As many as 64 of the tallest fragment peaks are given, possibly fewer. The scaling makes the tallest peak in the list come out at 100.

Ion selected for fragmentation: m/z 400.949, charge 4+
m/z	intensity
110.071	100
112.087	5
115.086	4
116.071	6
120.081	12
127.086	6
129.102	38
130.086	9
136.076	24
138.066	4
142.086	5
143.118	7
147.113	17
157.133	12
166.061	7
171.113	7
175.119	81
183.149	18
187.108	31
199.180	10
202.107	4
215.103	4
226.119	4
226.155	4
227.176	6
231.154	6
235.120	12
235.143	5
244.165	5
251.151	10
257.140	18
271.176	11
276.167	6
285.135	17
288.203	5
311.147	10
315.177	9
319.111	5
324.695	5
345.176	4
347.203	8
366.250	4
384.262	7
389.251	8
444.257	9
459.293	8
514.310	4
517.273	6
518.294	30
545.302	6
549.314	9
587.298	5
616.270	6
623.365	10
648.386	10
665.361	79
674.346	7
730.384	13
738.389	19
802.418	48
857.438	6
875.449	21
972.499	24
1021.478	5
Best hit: HFGIDDNKETPATR
Confidence in the match: 99%
Molecular formula: C68H105N21O24; Calculated mass: 1599.7641 Da; Bonds covered: 7 of 13; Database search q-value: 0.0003; Observed mass: 1599.767 Da
Ion assignments:
- y1, 175.119
- y2, 276.167
- y3, 347.203
- y4, 444.257
- y5, 545.302
- y6, 674.346
- b2, 285.135
- a2, 257.140
- Imm-H, 110.071
- Imm-R-NH3, 112.087
- Imm-F, 120.081

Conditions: Enzymatic digestion was performed using trypsin. MS/MS acquired on Orbitrap Exploris 480.